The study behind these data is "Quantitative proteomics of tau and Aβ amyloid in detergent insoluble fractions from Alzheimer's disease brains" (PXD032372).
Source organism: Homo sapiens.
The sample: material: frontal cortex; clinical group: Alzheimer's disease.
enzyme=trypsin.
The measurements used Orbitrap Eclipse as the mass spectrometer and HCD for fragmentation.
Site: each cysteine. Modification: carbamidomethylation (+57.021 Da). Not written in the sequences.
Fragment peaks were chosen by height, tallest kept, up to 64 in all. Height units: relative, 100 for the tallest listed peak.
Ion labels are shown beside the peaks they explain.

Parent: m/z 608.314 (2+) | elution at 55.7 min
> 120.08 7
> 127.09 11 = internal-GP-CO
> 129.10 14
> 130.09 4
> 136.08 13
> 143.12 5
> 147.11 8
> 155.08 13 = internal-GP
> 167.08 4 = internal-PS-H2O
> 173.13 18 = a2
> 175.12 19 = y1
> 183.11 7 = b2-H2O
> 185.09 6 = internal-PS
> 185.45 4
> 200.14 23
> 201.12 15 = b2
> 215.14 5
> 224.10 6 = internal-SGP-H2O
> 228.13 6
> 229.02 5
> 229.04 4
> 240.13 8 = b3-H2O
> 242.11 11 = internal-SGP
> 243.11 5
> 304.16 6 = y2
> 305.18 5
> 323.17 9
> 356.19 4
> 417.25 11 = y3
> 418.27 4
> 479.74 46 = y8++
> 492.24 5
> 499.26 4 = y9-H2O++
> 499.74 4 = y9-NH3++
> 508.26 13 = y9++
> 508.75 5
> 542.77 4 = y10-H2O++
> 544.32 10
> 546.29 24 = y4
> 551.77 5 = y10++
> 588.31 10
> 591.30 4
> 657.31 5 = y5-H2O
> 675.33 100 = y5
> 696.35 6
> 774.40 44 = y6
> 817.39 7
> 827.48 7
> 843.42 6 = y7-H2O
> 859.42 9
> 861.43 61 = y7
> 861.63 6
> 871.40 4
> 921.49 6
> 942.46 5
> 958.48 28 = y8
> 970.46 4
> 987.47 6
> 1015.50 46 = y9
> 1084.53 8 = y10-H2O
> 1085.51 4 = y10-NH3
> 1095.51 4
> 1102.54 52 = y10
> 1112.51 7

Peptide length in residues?
It has 11 residues.

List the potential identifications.
LSGPSVEELER
How sure: 0.99
Could also be: none